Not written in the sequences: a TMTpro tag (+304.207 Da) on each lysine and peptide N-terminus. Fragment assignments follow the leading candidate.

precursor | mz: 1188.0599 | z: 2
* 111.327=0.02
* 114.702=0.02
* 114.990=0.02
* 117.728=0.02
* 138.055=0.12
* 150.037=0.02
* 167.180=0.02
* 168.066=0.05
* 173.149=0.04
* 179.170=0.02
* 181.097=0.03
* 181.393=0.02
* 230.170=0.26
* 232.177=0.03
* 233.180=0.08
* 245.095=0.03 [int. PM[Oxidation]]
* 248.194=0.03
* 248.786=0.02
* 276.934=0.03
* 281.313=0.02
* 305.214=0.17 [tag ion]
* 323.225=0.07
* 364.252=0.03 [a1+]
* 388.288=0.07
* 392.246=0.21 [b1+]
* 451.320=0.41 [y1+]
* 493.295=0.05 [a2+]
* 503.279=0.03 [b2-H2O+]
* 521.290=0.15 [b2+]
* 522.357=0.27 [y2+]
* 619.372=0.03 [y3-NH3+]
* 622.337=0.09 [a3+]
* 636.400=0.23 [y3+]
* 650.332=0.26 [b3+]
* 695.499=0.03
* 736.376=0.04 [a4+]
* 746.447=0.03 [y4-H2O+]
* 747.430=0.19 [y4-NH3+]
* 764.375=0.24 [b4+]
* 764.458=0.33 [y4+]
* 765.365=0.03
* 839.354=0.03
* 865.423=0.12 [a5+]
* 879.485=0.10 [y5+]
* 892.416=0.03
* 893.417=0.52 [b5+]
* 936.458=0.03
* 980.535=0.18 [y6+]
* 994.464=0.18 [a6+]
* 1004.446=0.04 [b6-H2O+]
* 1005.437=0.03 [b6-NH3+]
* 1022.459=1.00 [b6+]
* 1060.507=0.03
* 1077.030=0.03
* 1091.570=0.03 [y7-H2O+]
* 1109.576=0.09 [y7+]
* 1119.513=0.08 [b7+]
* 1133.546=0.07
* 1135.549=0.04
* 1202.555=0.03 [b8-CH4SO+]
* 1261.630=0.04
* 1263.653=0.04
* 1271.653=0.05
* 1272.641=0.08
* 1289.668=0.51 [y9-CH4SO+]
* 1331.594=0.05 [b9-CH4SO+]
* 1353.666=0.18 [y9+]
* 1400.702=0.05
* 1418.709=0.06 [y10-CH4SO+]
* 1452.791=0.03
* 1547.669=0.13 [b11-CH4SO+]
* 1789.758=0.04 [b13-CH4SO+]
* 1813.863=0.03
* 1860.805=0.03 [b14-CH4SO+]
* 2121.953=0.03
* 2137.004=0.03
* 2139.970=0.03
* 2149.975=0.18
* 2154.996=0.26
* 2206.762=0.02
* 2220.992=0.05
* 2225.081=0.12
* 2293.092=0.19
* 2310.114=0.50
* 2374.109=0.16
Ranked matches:
1. SEENEEPM[Oxidation]ETDQNAK (very strong, 99%)
PTMs: oxidation on M8 | Chemical formula: C84[13C]14H157N21[15N]4O40S | Calculated monoisotopic mass: 2374.1091 Da | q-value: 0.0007 | Taxon: Homo sapiens | Precursor neutral mass: 2374.105 Da | Residues the ladder does not order: none

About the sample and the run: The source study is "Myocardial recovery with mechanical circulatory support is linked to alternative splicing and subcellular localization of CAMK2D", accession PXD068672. The sample was obtained from Homo sapiens. Sample conditions: material: left ventricular myocardium. Enzyme: trypsin. For these measurements the instrument was Q Exactive HF-X. The software merged each recognised isotope cluster into one peak at charge 1.